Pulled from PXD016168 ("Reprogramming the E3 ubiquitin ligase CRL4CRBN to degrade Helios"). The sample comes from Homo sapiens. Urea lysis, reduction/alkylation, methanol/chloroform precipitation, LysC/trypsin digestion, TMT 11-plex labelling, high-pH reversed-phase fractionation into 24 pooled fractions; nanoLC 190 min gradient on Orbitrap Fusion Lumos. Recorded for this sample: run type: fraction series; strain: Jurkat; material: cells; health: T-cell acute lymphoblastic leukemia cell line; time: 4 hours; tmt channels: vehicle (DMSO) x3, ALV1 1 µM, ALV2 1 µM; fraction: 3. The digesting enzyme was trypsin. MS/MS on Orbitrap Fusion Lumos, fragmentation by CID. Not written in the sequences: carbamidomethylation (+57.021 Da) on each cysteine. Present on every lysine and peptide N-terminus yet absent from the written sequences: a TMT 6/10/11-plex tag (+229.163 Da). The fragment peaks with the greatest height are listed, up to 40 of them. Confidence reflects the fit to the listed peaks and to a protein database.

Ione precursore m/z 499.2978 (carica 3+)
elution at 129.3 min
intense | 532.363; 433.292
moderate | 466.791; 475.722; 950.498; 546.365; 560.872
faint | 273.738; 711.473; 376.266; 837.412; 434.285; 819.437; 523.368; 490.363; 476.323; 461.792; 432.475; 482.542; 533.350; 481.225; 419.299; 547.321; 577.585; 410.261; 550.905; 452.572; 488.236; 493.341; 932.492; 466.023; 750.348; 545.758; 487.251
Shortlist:
1) YEIDSLIGK [0.99]
PTMs: only the fixed ones
Theoretical neutral mass: 1494.8699 Da
Precursor mass error: +1.1 ppm
Share of listed intensity explained: 38%
Precursor neutral mass: 1494.872 Da
Residues the ladder does not order: Y1-S5
Fragment assignments: {"433.292": "y_2", "950.498": "b_6", "546.365": "y_3", "376.266": "y_1", "837.412": "b_5", "932.492": "b_6-18"}